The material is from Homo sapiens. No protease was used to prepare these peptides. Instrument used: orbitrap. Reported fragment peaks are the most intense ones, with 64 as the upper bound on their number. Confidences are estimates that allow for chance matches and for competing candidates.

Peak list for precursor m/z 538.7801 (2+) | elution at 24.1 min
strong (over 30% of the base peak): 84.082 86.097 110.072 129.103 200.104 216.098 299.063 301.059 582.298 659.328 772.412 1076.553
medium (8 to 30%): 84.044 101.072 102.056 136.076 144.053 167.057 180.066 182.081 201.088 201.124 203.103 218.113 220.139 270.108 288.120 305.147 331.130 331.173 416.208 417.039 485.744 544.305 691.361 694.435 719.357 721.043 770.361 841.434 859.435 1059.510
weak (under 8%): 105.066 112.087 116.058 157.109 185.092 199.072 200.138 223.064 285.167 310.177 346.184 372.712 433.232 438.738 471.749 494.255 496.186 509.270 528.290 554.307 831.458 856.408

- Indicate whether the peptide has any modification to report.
  Negative.

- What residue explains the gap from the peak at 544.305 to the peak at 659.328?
  Between the peaks lies a gap of 115.023, matching aspartate (D), for which the residue mass is 115.027.

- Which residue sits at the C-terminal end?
  Alanine (A).

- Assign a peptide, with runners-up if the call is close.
  RQMKDISQA
Confidence: firm, 99%

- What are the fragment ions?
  {"659.328": "b5+", "1076.553": "parent+", "86.097": "immonium L/I", "84.082": "immonium K-NH3", "772.412": "b6+", "200.104": "y2-H2O+", "859.435": "b7+", "201.088": "y2-NH3+", "841.434": "b7-H2O+", "416.208": "b3+", "288.120": "y3-NH3+", "218.113": "y2+", "101.072": "immonium Q", "84.044": "immonium Q-NH3", "544.305": "b4+", "305.147": "y3+", "485.744": "b8-NH3++", "112.087": "immonium R-NH3", "494.255": "b8++", "285.167": "b2+"}

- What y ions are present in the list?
  y2 and y3.